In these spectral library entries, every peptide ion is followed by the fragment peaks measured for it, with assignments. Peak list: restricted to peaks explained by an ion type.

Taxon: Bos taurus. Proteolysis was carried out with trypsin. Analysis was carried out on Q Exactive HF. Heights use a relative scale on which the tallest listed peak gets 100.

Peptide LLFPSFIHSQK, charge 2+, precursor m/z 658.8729
  120.08  70 imm(F)
  129.10  9 y1-H2O
  147.11  14 y1
  199.18  90 a2
  217.13  13 int(FP-CO)
  227.18  100 b2
  245.13  11 int(FP)
  362.20  11 y3
  463.24  9 y8-H2O 2+
  472.25  69 y8 2+
  499.26  25 y4
  545.79  29 y9 2+
  582.30  13 int(PSFIH)
  759.41  8 y6
  846.45  24 y7
  925.49  10 y8-H2O
  943.50  84 y8
  1090.57  25 y9
Match confidence: high

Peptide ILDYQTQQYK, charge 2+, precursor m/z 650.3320
  101.07  9 imm(Q)
  129.10  45 y1-H2O
  130.09  8 y1-NH3
  136.08  25 imm(Y)
  147.11  20 y1
  199.18  100 a2
  227.17  38 b2
  251.10  8 int(DY-CO)
  279.10  10 int(DY)
  310.18  12 y2
  342.20  26 b3
  438.23  10 y3
  667.34  26 y5
  795.40  14 y6
  958.46  21 y7
  1073.48  62 y8
Match confidence: high